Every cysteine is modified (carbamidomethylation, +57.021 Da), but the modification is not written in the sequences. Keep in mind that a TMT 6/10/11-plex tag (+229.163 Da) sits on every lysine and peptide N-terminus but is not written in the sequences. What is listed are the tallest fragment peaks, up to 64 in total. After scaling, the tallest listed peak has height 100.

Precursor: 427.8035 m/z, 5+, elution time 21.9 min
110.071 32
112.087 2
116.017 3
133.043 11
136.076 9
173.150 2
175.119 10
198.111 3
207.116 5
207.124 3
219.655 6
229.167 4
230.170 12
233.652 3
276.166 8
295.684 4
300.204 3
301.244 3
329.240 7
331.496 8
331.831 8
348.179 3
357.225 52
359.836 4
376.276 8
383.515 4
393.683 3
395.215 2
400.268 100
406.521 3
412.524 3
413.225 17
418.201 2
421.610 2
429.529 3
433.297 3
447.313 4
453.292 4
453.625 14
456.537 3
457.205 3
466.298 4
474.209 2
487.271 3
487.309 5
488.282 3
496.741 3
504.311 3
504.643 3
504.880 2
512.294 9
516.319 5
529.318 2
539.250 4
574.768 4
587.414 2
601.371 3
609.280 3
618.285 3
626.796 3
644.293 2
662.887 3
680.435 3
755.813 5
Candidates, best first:
  VHCCPHGASCDLVHTR 0.99
PTMs: only the fixed ones
Chemical formula: C84[13C]4H140N29[15N]O26S3
Mass error: -0.5 ppm
Matched intensity: 36%
Backbone bonds with an ion: 12 of 15
Protein: Progranulin (Grn, P28798)
Precursor neutral mass: 2133.981 Da
Order not shown by the fragments: H6-G7, C10-D11
Fragment annotation:
110.071 Imm-H
112.087 Imm-R-NH3
133.043 Imm-C(cam)
175.119 y1
198.111 y3-H2O^2
207.116 y3^2
230.170 whole tag
233.652 b2^2
276.166 y2
301.244 a1
329.240 b1
359.836 b7^3
383.515 b8^3
393.683 b4^2
395.215 y3-H2O
412.524 b9^3
413.225 y3
418.201 y11^3
466.298 b2
512.294 y4
539.250 b7^2
574.768 b8^2
609.280 b9-H2O^2
618.285 b9^2
626.796 y11^2
755.813 b11^2

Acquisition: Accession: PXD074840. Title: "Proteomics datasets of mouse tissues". Taxonomy: Mus musculus. Experimental condition: strain: C57BL/6N; sex: male and female mixed in TMT set. enzyme=trypsin. MS2 spectra: HCD, acquired on Orbitrap Exploris 240.